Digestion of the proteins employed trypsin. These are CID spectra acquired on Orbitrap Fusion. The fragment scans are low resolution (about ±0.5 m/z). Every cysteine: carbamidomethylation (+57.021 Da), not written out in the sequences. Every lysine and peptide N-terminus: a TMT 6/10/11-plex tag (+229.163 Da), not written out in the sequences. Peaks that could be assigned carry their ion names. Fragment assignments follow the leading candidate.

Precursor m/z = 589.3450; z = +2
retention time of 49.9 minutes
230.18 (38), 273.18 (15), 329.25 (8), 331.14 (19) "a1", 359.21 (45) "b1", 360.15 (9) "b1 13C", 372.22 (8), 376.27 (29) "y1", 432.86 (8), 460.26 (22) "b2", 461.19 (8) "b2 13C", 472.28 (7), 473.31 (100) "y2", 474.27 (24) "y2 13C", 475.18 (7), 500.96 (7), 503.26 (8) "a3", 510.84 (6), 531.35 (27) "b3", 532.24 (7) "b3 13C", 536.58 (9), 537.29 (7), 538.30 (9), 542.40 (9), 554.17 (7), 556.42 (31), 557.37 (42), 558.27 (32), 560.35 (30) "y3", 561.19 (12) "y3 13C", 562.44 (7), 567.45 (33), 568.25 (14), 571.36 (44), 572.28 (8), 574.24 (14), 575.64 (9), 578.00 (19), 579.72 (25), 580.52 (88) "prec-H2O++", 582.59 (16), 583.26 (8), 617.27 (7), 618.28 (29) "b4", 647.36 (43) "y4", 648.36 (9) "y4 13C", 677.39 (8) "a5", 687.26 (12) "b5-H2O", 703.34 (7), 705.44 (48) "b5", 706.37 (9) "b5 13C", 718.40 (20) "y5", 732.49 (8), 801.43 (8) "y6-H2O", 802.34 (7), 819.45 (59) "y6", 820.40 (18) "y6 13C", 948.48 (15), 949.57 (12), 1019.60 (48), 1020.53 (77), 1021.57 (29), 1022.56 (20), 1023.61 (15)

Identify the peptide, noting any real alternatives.
ETASSPK
ID confidence: 0.99